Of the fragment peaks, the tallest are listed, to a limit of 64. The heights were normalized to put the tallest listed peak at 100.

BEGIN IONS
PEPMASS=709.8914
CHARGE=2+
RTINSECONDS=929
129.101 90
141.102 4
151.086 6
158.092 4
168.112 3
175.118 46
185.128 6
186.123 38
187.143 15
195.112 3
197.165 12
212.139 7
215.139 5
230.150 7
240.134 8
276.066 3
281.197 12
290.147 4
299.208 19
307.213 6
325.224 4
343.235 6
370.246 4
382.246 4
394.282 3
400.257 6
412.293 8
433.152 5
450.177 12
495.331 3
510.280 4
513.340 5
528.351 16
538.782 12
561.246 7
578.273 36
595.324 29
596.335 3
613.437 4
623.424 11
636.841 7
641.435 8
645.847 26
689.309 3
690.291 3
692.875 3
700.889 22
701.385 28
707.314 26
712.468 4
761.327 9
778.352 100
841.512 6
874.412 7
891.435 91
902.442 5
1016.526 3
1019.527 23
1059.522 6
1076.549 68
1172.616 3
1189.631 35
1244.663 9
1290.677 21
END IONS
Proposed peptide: KTLGKIAEKC(cam)DR [secure, 99%]
Modified residues: carbamidomethylation on C10; Monoisotopic mass: 1417.7711 Da; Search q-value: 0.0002; From protein: Secretoglobin family 1D member 1 (SCGB1D1, O95968); Species: Homo sapiens; Precursor neutral mass: 1417.768 Da; Order not fixed by the main ion series: none
Assignments:
| m/z | ion |
|---|---|
| 175.118 | y1 +R |
| 290.147 | y2 +D |
| 450.177 | y3 +C(cam) |
| 578.273 | y4 +K |
| 707.314 | y5 +E |
| 778.352 | y6 +A |
| 891.435 | y7 +I |
| 1019.527 | y8 +K |
| 1076.549 | y9 +G |
| 538.782 | y9++ |
| 1189.631 | y10 +L |
| 595.324 | y10++ |
| 1290.677 | y11 +T |
| 645.847 | y11++ |
| 230.150 | b2 +KT |
| 343.235 | b3 +L |
| 400.257 | b4 +G |
| 528.351 | b5 +K |
| 641.435 | b6 +I |
| 712.468 | b7 +A |
| 841.512 | b8 +E |
| 1244.663 | b11 +KC(cam)D |
| 158.092 | y1-NH3 |
| 433.152 | y3-NH3 |
| 561.246 | y4-NH3 |
| 689.309 | y5-H2O |
| 690.291 | y5-NH3 |
| 761.327 | y6-NH3 |
| 874.412 | y7-NH3 |
| 1059.522 | y9-NH3 |
| 1172.616 | y10-NH3 |
| 636.841 | y11-H2O++ |
| 212.139 | b2-H2O |
| 325.224 | b3-H2O |
| 382.246 | b4-H2O |
| 623.424 | b6-H2O |
| 613.437 | a6 |
| 700.889 | precursor-H2O++ |
| 701.385 | precursor-NH3++ |
| 185.128 | int(IA) |
| 186.123 | int(GK) |
| 187.143 | int(TL-CO) |
| 215.139 | int(TL) |
| 276.066 | int(C(cam)D) |
| 299.208 | int(LGK) |
| 370.246 | int(GKIA) |
| 412.293 | int(LGKI) |

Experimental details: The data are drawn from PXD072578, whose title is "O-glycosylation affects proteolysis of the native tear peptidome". Taxon: Homo sapiens. Experimental condition: material: tear fluid; extract: endogenous peptides (10 kDa filtrate). Keep in mind that nobody digested this sample with a protease before measuring it. The instrument in this experiment was Orbitrap Eclipse; ions were fragmented by HCD.